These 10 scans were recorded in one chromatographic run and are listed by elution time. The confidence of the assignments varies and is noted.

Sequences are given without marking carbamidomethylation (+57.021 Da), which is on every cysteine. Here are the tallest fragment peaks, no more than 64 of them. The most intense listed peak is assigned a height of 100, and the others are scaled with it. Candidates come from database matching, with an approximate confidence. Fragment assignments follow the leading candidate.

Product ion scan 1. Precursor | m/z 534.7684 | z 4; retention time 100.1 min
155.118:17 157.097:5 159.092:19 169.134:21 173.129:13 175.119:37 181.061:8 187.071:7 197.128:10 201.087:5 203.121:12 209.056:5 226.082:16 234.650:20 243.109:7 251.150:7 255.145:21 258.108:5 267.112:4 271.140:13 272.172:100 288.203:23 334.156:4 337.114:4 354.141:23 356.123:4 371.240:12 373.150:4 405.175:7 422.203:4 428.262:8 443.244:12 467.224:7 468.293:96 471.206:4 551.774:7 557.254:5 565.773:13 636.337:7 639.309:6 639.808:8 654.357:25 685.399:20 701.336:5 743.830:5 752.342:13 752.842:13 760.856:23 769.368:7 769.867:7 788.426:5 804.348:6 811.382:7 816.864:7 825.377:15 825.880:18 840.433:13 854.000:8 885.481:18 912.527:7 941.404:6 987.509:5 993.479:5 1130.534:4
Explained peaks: no ion series assigned
Proposed peptides: not identified

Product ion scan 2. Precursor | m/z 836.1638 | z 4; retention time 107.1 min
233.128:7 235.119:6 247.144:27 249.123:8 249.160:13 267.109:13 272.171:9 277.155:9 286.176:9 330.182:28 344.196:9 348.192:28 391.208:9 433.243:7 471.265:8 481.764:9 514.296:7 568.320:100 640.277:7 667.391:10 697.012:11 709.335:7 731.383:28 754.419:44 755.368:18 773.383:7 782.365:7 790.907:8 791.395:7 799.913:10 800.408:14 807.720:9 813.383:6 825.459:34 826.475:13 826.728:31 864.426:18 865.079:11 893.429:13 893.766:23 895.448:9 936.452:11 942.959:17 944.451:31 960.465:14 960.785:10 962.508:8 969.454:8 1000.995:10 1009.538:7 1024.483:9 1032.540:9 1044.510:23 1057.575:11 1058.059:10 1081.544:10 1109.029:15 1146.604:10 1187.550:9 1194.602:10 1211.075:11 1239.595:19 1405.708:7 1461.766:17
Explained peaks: y_4 = 471.27 | y_5 +P = 568.32 | y_6 +V = 667.39 | y_7 +S = 754.42 | y_8 +A = 825.46 | y_9 +H = 962.51 | y_9(2+) = 481.76 | y_11 +MT = 1194.60 | y_14 +PAV = 1461.77 | y_14(2+) = 731.38 | y_15(2+) +H = 799.91 | y_16(2+) +E = 864.43 | y_17(2+) +C = 944.45 | y_18(2+) +L = 1001.00 | y_19(2+) +S = 1044.51 | y_20(2+) +E = 1109.03 | y_22(2+) +GF = 1211.08 | y_22(3+) = 807.72 | y_23(2+) +G = 1239.60 | y_23(3+) = 826.73 | y_25(3+) +SL = 893.43 | y_26(3+) +E = 936.45 | b_2 +VF = 247.14 | b_3 +T = 348.19 | y_15-H2O(2+) = 790.91 | y_15-NH3(2+) = 791.40 | b_3-H2O = 330.18 | b_5-H2O = 514.30 | int HP = 235.12 | int FT = 249.12 | int EH = 267.11 | int TLA = 286.18 | int FTLA = 433.24 | y_15(2+) iso1 = 800.41 | y_25(3+) iso1 = 893.77
Proposed peptides:
1. VFTLAESLGGFESLCEHPAVMTHASVPPAQR with an M+3 precursor: 0.99

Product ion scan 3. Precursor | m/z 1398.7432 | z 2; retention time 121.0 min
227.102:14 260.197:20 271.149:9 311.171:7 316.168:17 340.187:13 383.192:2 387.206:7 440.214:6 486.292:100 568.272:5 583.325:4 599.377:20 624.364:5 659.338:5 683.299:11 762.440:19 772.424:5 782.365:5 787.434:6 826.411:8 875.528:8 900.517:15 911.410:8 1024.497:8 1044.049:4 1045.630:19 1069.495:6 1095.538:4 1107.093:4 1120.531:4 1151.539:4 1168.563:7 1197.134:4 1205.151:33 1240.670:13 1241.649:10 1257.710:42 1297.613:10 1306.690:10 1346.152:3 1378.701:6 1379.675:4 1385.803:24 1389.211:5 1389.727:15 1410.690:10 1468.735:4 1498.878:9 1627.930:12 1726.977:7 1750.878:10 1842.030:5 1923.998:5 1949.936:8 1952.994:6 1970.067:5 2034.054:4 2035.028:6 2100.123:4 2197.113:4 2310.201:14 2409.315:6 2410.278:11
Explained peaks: y_2 +IK = 260.20 | y_4 +PE = 486.29 | y_5 +L = 599.38 | y_6 +Y = 762.44 | y_7 +I = 875.53 | y_9 +GL = 1045.63 | y_11 +PD = 1257.71 | y_12 +K = 1385.80 | y_13 +I = 1498.88 | y_14 +E = 1627.93 | y_15 +V = 1726.98 | y_16 +D = 1842.03 | y_17 +Q = 1970.07 | y_19(2+) +NE = 1107.09 | y_21 +PV = 2409.32 | y_21(2+) = 1205.15 | y_22(2+) +A = 1240.67 | b_3 +ALM = 316.17 | b_4 +A = 387.21 | b_6 +PV = 583.33 | b_8 +NE = 826.41 | b_10 +QD = 1069.50 | b_11 +V = 1168.56 | b_12 +E = 1297.61 | b_13 +I = 1410.69 | b_16 +KPD = 1750.88 | b_19 +GLI = 2034.05 | b_20 +Y = 2197.11 | b_21 +L = 2310.20 | b_11-NH3 = 1151.54 | precursor-NH3(2+) = 1389.73 | int PE = 227.10 | int PVN = 311.17 | int LPE = 340.19 | int PDGL = 383.19 | int PVNE = 440.21 | int PVNEQ = 568.27 | int PDGLIY = 659.34 | int PVNEQD = 683.30
Proposed peptides:
1. ALMAPVNEQDVEIKPDGLIYLPEIK with an M+1 precursor: 0.99

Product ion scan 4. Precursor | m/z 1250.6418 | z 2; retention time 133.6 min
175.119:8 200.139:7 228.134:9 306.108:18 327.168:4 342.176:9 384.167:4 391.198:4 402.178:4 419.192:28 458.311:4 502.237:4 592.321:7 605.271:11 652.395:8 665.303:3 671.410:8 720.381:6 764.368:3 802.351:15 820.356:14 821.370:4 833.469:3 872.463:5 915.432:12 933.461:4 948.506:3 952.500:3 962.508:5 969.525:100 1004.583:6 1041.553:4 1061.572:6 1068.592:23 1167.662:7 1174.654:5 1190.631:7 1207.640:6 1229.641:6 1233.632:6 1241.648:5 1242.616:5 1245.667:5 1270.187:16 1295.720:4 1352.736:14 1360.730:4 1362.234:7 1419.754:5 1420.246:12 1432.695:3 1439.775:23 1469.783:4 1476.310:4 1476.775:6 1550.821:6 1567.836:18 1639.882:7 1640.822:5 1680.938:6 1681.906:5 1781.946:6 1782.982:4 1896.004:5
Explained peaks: y_1 +R = 175.12 | y_4 +AVL = 458.31 | y_6 +GH = 652.40 | y_8 +GY = 872.46 | y_9 +P = 969.53 | y_10 +V = 1068.59 | y_11 +V = 1167.66 | y_12 +Q = 1295.72 | y_13 +G = 1352.74 | y_14 +S = 1439.78 | y_14(2+) = 720.38 | y_15 +Q = 1567.84 | y_16 +L = 1680.94 | y_17 +T = 1781.95 | y_18 +N = 1896.00 | y_18(2+) = 948.51 | y_19(2+) +W = 1041.55 | b_2 +(carb)-DF = 306.11 | b_3 +I = 419.19 | b_4 +W = 605.27 | b_6 +NT = 820.36 | b_7 +L = 933.46 | b_12 = 1432.70 | y_9-NH3 = 952.50 | y_15-NH3 = 1550.82 | b_6-H2O = 802.35 | b_7-H2O = 915.43 | a_3 = 391.20 | precursor-H2O(2+) = 1241.65 | int QV-CO = 200.14 | int QV = 228.13 | int WNT-H2O = 384.17 | int WNT = 402.18
Proposed peptides:
1. (carb)-DFIWNTLQSGQVVPGYGHAVLR: 0.85

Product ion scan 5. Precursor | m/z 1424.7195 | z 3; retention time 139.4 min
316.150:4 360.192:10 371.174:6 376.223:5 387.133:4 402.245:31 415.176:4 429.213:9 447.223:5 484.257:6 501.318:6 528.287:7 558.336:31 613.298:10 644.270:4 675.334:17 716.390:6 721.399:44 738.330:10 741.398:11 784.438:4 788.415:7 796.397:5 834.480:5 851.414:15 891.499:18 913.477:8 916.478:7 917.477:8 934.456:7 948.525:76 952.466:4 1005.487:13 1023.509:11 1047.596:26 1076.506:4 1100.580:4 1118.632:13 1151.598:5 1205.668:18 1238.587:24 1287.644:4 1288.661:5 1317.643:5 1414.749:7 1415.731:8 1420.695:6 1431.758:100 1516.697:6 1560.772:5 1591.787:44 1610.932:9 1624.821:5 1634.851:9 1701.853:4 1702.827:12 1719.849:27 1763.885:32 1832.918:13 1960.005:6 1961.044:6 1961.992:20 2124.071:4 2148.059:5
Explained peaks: y_3 +LNR = 402.25 | y_4 +V = 501.32 | y_5 +G = 558.34 | y_6 +Y = 721.40 | y_7 +I = 834.48 | y_8 +G = 891.50 | y_9 +G = 948.53 | y_10 +V = 1047.60 | y_11 +A = 1118.63 | y_12 +S = 1205.67 | y_14 +PE = 1431.76 | y_14(2+) = 716.39 | y_15 +C = 1591.79 | y_15(2+) = 796.40 | y_16 +Q = 1719.85 | y_17 +I = 1832.92 | y_18 +E = 1961.99 | y_20 +SV = 2148.06 | b_3 +VLY = 376.22 | b_6 +ACM = 738.33 | b_7 +L = 851.41 | b_8 +T = 952.47 | b_9 +A = 1023.51 | b_10 +K = 1151.60 | b_14 = 1634.85 | b_15 +E = 1763.89 | b_17 +PV = 1960.01 | y_16-H2O = 1701.85 | y_16-NH3 = 1702.83 | b_8-H2O = 934.46 | b_9-H2O = 1005.49 | int SVE = 316.15 | int PVY = 360.19 | int PCL = 371.17 | int CPE = 387.13 | int PVYS = 447.22 | int PCLL = 484.26 | int PCLLE = 613.30 | int PVYSVE = 675.33
Proposed peptides:
1. VLYACMLTAKPCLLEPVYSVEIQCPESAVGGIYGVLNR with an M+2 precursor: 0.95

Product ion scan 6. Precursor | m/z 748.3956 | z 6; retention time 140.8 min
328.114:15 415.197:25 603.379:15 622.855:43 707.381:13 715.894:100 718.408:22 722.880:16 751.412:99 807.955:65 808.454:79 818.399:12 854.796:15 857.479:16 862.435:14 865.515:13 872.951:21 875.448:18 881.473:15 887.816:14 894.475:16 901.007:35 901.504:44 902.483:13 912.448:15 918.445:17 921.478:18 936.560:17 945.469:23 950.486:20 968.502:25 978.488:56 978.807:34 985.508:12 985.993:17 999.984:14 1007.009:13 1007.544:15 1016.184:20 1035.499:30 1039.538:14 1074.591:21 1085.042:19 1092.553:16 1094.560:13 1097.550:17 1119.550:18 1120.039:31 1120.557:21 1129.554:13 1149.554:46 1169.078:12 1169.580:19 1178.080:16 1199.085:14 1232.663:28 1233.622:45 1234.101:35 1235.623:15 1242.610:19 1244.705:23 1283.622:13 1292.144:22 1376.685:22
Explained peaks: y_9 = 1074.59 | y_11 +GL = 1244.71 | y_11(2+) = 622.86 | y_12(2+) +W = 715.89 | y_13(2+) +A = 751.41 | y_14(2+) +I = 807.96 | y_15(2+) +V = 857.48 | y_16(2+) +S = 901.01 | b_3 +WVE = 415.20 | y_12-NH3(2+) = 707.38 | b_23-NH3(2+) = 1283.62 | int PDD = 328.11 | y_14(2+) iso1 = 808.45 | y_16(2+) iso1 = 901.50
Proposed peptides:
1. WVEVGNSGVFRPEMLRPMGLPDDVSVIAWGLSLERPTMIK with an M+3 precursor: 0.55

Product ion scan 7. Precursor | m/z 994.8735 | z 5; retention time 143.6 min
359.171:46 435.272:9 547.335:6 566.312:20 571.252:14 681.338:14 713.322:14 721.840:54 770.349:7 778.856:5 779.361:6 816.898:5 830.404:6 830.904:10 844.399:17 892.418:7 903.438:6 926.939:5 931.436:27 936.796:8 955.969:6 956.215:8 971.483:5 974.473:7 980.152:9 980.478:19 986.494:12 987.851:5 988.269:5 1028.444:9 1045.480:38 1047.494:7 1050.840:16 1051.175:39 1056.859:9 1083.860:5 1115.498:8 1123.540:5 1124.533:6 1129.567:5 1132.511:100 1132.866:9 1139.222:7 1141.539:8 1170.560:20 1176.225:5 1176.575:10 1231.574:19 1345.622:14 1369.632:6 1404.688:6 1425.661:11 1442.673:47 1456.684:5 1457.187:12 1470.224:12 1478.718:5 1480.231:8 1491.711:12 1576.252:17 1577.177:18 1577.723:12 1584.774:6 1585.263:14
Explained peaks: y_3 +FIR = 435.27 | y_4 +M = 566.31 | y_5 +D = 681.34 | y_6 +Y = 844.40 | y_7 +S = 931.44 | y_9 +SN = 1132.51 | y_10 +V = 1231.57 | y_11 +N = 1345.62 | y_12 +P = 1442.67 | y_12(2+) = 721.84 | y_13(2+) +N = 778.86 | y_24(3+) = 974.47 | b_8 = 1045.48 | b_23(2+) = 1478.72 | b_25(2+) +PD = 1584.77 | b_25(3+) = 1056.86 | b_28(3+) +PFN = 1176.23 | y_9-NH3 = 1115.50 | y_12-NH3 = 1425.66 | y_12-NH3(2+) = 713.32 | y_13-NH3(2+) = 770.35 | y_15-NH3(2+) = 892.42 | b_8-NH3 = 1028.44 | b_9-NH3 = 1141.54 | b_11-NH3 = 1369.63 | b_13-H2O(2+) = 830.40 | b_13-NH3(2+) = 830.90 | b_22-NH3(2+) = 1404.69 | b_23-NH3(2+) = 1470.22 | b_25-NH3(2+) = 1576.25 | int PFN = 359.17 | int PDPFN = 571.25 | y_13(2+) iso1 = 779.36 | b_25(2+) iso1 = 1585.26
Proposed peptides:
1. QKYDTDFFILDKYPLCIRPFYTMPDPFNPNVSNSYDMFIR with an M+2 precursor: 0.40
2. QKYDTDFFILDKYPLCIRPFYTMPDPFN(deam)PNVSNSYDMFIR with an M+1 precursor: 0.25
3. Q(deam)KYDTDFFILDKYPLCIRPFYTMPDPFNPNVSNSYDMFIR with an M+1 precursor: 0.25
Deamidation and a 13C precursor both add about 1 Da.

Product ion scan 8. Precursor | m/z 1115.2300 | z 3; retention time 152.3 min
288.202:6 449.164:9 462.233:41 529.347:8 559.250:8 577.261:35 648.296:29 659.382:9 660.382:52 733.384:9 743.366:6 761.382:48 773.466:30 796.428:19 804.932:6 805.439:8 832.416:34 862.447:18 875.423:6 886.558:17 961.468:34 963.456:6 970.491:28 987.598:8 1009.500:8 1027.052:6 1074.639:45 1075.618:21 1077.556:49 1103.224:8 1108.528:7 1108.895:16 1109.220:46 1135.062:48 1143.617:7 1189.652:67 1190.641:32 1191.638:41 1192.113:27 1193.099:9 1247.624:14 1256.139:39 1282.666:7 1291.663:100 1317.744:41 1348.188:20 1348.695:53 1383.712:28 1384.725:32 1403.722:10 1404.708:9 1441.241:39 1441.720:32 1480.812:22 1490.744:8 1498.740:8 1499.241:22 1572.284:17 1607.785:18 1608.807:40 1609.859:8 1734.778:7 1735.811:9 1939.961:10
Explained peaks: y_2 +LR = 288.20 | y_4 +QL = 529.35 | y_21(2+) = 1256.14 | y_22(2+) +A = 1291.66 | y_23(2+) +I = 1348.19 | y_24(2+) +A = 1383.71 | y_25(2+) +D = 1441.24 | y_26(2+) +D = 1498.74 | y_27(2+) +F = 1572.28 | y_28(2+) +A = 1607.79 | y_21-NH3(2+) = 1247.62 | y_22-H2O(2+) = 1282.67 | precursor-H2O(3+) = 1109.22 | int AFDD = 449.16 | y_23(2+) iso1 = 1348.70 | y_26(2+) iso1 = 1499.24
Proposed peptides:
1. EAFDDAIAVLDN(deam)LKDESYKDSTLIM(ox)QLLR: 0.45
2. EAFDDAIAVLDNLKDESYKDSTLIM(ox)Q(deam)LLR: 0.15
Positional isomers that this scan does not fully resolve.

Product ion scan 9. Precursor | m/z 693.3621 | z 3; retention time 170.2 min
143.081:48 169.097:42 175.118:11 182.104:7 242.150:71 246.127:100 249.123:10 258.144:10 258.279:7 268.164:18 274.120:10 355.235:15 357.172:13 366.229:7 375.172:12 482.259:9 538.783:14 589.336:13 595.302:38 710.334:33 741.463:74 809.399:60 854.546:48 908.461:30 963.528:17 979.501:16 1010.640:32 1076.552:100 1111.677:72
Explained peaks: y_1 +R = 175.12 | y_5 = 595.30 | y_6 +D = 710.33 | y_7 +V = 809.40 | y_8 +V = 908.46 | y_9 +A = 979.50 | y_10 +P = 1076.55 | y_10(2+) = 538.78 | b_1 +(carb)-V = 143.08 | b_2 +V = 242.15 | b_3 +L = 355.24 | int PA = 169.10 | int FT = 249.12 | int TGV = 258.14 | int VPA = 268.16 | int AAM = 274.12 | int PAVVD = 482.26
Proposed peptides:
1. (carb)-VVLQDFTGVPAVVDFAAMR: 0.85

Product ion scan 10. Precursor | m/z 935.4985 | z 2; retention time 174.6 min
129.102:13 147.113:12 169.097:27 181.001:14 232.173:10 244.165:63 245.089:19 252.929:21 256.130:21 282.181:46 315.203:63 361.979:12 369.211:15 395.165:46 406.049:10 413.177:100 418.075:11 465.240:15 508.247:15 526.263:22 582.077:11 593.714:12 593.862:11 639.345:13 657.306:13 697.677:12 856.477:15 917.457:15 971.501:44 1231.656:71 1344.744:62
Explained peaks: y_1 +K = 147.11 | y_2 +P = 244.17 | y_3 +A = 315.20 | y_8 = 856.48 | y_9 +D = 971.50 | y_11 +FI = 1231.66 | y_12 +I = 1344.74 | b_2 +(carb)-NS = 245.09 | b_4 +PA = 413.18 | b_5 +I = 526.26 | b_6 +I = 639.35 | y_1-H2O = 129.10 | b_4-H2O = 395.17 | b_5-H2O = 508.25 | int PA = 169.10 | int SPA = 256.13 | int PAI = 282.18 | int SPAI = 369.21
Proposed peptides:
1. (carb)-NSPAIIFIDEIDAIAPK: 0.75

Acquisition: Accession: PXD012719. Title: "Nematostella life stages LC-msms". Biological source: Nematostella vectensis. Digest: trypsin. The fragmentation method was HCD, and the measurements were made on Q Exactive.